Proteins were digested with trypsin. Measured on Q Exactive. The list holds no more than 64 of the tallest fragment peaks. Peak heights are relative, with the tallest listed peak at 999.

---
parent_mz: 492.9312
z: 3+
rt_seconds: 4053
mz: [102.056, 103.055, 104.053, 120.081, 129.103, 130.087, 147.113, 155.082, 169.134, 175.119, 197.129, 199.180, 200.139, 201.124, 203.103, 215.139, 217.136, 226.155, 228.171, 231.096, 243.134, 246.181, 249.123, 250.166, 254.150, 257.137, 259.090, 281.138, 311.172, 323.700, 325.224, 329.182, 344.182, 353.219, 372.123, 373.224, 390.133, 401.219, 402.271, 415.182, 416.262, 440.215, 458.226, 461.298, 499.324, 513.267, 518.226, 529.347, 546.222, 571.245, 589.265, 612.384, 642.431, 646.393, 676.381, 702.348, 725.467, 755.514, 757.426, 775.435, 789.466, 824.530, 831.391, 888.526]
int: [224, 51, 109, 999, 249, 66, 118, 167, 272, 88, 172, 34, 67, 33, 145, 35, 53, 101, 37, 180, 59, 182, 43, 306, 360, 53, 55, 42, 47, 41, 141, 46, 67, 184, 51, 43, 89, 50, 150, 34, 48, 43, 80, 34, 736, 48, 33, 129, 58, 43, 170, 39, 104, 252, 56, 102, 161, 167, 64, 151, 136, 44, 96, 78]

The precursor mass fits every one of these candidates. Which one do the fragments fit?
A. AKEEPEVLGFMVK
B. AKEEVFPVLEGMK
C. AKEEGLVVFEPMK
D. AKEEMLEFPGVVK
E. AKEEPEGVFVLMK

D (AKEEMLEFPGVVK).

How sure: very strong
Identified fragments: y1 147.11, y2 246.18, y4 402.27, y5 499.32, y5^2 250.17, y6 646.39, y6^2 323.70, y7 775.44, y8 888.53, b2 200.14, b3 329.18, b4 458.23, b5 589.27, b6 702.35, b7 831.39, y1-H2O 129.10, y1-NH3 130.09, y2-H2O 228.17, y7-H2O 757.43, b3-H2O 311.17, b4-H2O 440.22, int. PG 155.08, int. LE-CO 215.14, int. LE 243.13, int. PGV 254.15, int. EE 259.09, int. PGVV 353.22, int. EEM-H2O 372.12, int. EEM 390.13, int. FPGV 401.22, int. KEEM 518.23, E immonium 102.06, M immonium 104.05, F immonium 120.08
Apparently also in the isolation window: TELILLQR [z=2] - y1 175.12, b2 231.10, b3 344.18, y3 416.26, y4 529.35, y5 642.43, y6 755.51